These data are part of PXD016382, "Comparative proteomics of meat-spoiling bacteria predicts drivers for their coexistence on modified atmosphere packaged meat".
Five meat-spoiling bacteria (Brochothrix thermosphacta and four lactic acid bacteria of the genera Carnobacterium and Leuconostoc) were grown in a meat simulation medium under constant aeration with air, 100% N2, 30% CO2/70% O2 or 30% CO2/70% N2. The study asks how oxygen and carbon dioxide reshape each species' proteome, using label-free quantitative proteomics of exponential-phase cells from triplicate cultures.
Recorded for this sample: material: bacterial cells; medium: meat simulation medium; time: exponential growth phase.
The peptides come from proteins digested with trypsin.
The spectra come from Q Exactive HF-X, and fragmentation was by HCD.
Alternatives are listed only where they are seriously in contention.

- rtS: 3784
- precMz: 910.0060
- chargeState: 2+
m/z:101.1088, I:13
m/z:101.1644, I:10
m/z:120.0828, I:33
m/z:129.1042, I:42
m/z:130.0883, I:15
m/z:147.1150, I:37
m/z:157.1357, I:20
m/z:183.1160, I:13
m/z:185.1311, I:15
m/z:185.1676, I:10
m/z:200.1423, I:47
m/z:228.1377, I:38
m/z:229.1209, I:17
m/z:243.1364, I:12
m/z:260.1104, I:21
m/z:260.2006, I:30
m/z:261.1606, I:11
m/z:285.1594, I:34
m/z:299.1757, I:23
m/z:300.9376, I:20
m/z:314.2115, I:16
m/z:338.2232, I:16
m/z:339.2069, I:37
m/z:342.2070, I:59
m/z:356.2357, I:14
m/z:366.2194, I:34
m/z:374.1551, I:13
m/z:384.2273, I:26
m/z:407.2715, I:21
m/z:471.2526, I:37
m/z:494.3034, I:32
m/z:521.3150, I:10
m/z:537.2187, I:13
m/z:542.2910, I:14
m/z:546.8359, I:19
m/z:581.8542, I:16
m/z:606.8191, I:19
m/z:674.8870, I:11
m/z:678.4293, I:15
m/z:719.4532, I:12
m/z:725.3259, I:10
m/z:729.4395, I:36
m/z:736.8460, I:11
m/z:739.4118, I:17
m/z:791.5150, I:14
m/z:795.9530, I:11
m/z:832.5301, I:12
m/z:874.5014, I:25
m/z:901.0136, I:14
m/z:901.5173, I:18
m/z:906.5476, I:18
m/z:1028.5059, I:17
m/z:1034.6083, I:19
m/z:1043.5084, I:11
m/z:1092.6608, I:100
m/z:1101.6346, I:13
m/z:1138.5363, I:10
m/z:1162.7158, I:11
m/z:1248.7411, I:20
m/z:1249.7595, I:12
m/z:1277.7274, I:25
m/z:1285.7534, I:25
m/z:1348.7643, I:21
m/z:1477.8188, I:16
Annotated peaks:
m/z 101.11: imm K
m/z 120.08: imm F
m/z 129.10: y1-H2O
m/z 130.09: y1-NH3
m/z 147.12: y1
m/z 229.12: b2
m/z 260.20: y2
m/z 314.21: a3
m/z 342.21: b3
m/z 407.27: y3
m/z 471.25: b4
m/z 494.30: y4
m/z 542.29: b5
m/z 581.85: y10++
m/z 606.82: b11++
m/z 674.89: y12++
m/z 678.43: y6
m/z 739.41: y13++
m/z 791.52: y7
m/z 795.95: y14++
m/z 906.55: y8
m/z 1028.51: b9
m/z 1034.61: y9
m/z 1277.73: y11
m/z 1348.76: y12
m/z 1477.82: y13
Peptide: [Formyl]-SLLEADKQDLALSFLK
Reliability: moderate, 70%
Close rivals: S[Formyl]LLEADKQDLALSFLK [very low, 15%]
The fragments leave the site open.
Protein match: Phosphoglycerate kinase (pgk, A0A1D2KJJ8)
Protein's organism: Brochothrix thermosphacta
Neutral mass: 1817.997 Da